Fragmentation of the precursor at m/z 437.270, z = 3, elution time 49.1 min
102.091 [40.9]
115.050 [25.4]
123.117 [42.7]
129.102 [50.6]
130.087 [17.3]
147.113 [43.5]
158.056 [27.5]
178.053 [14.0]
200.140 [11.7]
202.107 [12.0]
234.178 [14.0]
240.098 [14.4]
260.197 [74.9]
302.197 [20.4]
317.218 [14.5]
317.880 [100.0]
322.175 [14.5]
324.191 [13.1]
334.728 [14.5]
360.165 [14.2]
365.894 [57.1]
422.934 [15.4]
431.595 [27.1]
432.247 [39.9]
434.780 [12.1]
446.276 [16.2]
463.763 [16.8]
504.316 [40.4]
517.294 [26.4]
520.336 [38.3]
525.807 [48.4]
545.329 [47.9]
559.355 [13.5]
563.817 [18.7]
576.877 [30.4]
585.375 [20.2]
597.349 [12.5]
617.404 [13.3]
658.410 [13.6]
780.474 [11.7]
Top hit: [Carbamyl]-NLARVPKLDLK (prob. 0.85)
Mods: carbamylation on the N-terminus
Theoretical neutral mass: 1308.7878 Da
Cleavages seen: 5 of 10
Order not fixed by the main ion series: A3-V5, P6-D9
Annotation: y1-H2O 129.102, y1-NH3 130.087, y1 147.113, b1 158.056, y2 260.197, p-NH3 3+ 431.595, b9-NH3 2+ 517.294, y9 2+ 520.336, b9 2+ 525.807, y10 2+ 576.877, b5 597.349

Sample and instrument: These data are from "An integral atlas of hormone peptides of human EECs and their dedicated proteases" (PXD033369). The biological material was derived from Homo sapiens. Sample conditions: genotype: CPE knockout. Proteolysis was carried out with trypsin. Instrument: Orbitrap Exploris 480.